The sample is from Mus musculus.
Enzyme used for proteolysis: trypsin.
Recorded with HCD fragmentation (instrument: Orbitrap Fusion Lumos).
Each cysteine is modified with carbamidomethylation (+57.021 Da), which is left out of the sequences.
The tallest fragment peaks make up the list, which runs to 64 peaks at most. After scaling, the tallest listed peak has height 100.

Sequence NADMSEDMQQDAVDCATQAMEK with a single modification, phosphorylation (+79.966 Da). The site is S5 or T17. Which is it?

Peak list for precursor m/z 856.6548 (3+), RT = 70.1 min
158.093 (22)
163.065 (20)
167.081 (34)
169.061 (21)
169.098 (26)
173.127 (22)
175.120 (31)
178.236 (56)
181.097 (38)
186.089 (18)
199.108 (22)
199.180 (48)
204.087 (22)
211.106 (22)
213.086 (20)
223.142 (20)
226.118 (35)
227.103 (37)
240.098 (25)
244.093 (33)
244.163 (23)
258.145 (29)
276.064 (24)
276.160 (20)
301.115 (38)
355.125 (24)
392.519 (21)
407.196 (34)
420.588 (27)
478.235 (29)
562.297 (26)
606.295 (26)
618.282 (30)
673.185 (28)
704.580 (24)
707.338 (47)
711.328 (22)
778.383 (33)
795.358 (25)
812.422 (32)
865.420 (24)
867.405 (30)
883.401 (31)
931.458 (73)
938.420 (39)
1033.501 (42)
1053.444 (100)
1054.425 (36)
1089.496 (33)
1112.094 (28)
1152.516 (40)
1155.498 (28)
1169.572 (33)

The answer is S5, corresponding to NADMS[Phospho]EDMQQDAVDCATQAMEK. Modification at S5 explains y6 at 707.338, y9 at 1053.444 and y10 at 1152.516; modification at T17 does not.

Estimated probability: 99%
Marked peaks:
276.160,y2
407.196,y3
478.235,y4
606.295,y5
707.338,y6
778.383,y7
938.420,y8
1053.444,y9
1152.516,y10
186.089,b2
301.115,b3
258.145,y2-H2O
169.061,b2-NH3
158.093,a2